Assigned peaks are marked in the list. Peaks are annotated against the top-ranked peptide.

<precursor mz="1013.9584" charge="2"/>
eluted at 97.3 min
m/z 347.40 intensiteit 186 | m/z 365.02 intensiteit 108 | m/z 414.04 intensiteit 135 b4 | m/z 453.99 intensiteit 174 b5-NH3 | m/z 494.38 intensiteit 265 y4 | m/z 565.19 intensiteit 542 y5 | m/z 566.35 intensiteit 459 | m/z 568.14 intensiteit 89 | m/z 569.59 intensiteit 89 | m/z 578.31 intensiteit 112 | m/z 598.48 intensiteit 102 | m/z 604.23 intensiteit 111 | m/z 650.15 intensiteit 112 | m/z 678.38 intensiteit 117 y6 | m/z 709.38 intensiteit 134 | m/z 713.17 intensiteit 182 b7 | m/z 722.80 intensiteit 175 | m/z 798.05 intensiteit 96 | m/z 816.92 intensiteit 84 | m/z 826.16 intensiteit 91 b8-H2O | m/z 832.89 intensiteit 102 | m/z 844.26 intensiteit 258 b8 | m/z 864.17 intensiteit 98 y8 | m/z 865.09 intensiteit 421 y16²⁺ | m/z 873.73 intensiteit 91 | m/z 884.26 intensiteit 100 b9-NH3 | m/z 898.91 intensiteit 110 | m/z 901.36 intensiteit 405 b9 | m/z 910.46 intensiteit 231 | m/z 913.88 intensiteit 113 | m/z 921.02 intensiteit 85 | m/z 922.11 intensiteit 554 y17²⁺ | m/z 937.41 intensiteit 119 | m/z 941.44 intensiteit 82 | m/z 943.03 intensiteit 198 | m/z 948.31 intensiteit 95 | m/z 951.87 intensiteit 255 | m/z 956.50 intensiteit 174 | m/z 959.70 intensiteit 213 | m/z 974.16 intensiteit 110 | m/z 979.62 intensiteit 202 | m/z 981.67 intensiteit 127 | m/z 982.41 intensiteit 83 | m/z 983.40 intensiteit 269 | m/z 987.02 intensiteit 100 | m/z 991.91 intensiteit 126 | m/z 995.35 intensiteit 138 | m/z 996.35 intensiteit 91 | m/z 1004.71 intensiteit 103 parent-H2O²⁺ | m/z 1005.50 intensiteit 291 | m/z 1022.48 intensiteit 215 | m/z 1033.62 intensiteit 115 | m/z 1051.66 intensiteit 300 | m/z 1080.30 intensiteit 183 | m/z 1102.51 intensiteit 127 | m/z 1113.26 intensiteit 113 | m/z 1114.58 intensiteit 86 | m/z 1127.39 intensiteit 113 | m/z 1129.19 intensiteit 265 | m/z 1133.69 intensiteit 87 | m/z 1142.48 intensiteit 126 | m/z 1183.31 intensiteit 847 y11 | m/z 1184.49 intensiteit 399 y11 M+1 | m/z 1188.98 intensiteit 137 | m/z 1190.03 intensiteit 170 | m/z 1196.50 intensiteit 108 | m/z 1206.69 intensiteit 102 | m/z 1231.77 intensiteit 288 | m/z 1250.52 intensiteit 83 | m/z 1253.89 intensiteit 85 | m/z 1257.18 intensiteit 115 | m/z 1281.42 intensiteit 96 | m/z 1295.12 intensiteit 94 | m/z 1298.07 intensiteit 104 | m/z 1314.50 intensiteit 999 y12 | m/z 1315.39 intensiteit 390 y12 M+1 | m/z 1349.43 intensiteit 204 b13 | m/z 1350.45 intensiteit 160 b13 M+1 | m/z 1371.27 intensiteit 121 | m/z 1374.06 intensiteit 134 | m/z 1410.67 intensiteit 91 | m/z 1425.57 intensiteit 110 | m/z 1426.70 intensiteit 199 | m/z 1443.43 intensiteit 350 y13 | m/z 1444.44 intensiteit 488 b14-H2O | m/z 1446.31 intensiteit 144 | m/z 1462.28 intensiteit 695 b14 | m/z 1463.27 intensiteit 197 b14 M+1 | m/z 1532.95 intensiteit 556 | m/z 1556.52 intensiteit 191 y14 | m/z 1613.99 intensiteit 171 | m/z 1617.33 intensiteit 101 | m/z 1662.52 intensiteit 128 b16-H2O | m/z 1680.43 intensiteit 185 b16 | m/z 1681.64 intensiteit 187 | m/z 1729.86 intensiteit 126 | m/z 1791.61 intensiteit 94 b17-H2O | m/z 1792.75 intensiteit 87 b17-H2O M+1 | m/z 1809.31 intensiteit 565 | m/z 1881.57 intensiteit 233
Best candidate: AINDGLEMGM(ox)DDAIAFEAK, 99%
Mods: oxidation on M10
Elemental formula: C85H135N21O32S2
Cleavages seen: 13 of 18
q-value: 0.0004
From protein: short-chain-enoyl-CoA hydratase (CPZ25_015200, A0A4P9CAJ7)
Protein positions: 210-228
Order not fixed by the main ion series: A1-I2, M10-D11, D12-A13, E17-K19

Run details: The sample analysed here came from Eubacterium maltosivorans. Sample details: material: cells; time: late exponential phase. The protein sample was treated with trypsin for digestion. For these measurements the instrument was LTQ Orbitrap and fragmentation was done by CID. Fragment masses are of low resolution, good to about 0.5 m/z.